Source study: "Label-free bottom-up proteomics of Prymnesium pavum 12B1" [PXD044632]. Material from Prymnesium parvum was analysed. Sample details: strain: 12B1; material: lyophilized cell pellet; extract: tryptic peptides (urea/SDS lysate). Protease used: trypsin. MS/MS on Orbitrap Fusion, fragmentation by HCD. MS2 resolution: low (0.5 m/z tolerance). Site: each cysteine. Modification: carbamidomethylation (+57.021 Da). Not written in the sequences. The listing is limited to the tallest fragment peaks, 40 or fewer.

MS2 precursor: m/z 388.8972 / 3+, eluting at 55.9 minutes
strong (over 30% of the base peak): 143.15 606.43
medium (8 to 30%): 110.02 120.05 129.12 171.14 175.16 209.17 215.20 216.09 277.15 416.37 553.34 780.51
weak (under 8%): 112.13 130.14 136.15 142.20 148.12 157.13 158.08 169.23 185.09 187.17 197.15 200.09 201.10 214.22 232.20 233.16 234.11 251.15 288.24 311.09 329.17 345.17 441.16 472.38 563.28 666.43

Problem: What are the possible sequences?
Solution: AVLTNIHALGR
Est. probability: 0.99

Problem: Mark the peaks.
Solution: 110.02 Imm-H, 143.15 a2, 157.13 y1-H2O, 171.14 b2, 175.16 y1, 214.22 y2-H2O, 215.20 y2-NH3, 232.20 y2, 277.15 y5²⁺, 345.17 y3, 416.37 y4, 553.34 y5, 666.43 y6, 780.51 y7

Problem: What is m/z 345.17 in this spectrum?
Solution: The peak at m/z 345.17 is y3: the last 3 residues (LGR), charge 1+.